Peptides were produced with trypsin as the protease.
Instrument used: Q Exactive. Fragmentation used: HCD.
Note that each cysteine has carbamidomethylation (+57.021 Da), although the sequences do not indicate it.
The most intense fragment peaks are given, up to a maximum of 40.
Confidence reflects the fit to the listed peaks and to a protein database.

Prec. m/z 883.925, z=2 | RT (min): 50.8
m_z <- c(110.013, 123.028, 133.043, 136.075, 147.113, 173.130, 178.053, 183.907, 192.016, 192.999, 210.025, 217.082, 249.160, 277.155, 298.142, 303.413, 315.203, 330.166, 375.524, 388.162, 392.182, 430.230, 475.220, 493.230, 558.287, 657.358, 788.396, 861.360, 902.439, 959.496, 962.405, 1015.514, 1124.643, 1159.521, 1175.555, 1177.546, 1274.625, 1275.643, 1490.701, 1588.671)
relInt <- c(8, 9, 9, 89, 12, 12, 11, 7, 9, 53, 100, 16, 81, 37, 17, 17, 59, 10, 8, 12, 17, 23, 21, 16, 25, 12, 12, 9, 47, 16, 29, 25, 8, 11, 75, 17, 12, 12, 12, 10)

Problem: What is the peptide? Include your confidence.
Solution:
1) YLDTVCLNMVQDPAK (99%)

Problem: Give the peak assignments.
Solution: 147.113 (y1); 315.203 (y3); 430.230 (y4); 558.287 (y5); 657.358 (y6); 788.396 (y7); 902.439 (y8); 1175.555 (y10); 1274.625 (y11); 1490.701 (y13); 277.155 (b2); 392.182 (b3); 493.230 (b4); 475.220 (b4-18); 249.160 (a2); 217.082 (internal DT); 330.166 (internal LDT); 388.162 (internal CLN); 133.043 (imm C(cam)); 136.075 (imm Y)

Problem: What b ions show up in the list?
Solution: b2, b3 and b4.

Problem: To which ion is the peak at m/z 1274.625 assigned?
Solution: The signal at m/z 1274.625 is annotated y11: the last 11 residues (VCLNMVQDPAK), charge 1+.

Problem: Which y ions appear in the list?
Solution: y1, y3, y4, y5, y6, y7, y8, y10, y11 and y13.